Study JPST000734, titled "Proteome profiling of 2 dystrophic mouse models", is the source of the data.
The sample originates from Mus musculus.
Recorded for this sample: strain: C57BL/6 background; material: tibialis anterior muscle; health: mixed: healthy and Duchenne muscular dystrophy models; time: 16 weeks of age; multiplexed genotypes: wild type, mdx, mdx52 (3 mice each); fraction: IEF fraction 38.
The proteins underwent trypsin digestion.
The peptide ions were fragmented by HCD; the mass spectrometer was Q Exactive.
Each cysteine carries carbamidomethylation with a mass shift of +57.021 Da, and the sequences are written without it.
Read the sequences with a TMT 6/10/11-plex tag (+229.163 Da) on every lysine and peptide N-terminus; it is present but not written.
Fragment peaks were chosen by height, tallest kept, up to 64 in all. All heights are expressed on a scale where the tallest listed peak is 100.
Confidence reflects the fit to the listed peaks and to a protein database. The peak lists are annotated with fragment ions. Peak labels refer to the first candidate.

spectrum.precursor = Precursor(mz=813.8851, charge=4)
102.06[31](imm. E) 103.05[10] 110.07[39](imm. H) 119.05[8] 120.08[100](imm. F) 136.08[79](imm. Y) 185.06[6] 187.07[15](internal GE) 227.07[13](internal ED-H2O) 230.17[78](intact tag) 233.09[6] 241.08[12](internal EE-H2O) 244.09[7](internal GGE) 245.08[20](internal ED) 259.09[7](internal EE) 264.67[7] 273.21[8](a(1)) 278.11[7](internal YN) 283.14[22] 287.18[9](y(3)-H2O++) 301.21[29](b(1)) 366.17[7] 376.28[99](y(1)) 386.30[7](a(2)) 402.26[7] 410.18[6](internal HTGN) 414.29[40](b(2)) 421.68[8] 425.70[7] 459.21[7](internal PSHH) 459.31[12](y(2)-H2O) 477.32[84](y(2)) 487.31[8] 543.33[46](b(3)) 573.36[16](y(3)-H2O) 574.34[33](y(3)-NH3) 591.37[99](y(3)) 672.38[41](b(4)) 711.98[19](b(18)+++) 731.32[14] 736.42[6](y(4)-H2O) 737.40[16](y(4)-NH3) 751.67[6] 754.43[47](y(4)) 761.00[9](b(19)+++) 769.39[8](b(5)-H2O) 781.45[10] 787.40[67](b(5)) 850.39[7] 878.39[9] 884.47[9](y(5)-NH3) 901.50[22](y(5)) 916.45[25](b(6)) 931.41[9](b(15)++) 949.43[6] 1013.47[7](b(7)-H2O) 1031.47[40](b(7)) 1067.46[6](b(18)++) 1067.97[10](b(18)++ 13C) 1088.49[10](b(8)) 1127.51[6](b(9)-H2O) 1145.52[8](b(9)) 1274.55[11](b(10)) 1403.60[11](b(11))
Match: ALEEDEDGGEEPSHHTGNFAFYNTK (99%)
PTMs: only the fixed ones; Monoisotopic mass: 3251.5049 Da; Protein: Kelch-like protein 30 (Klhl30, Q8C3F7); Protein positions: 278-302; Residues the ladder does not order: P12-H15, T16-N18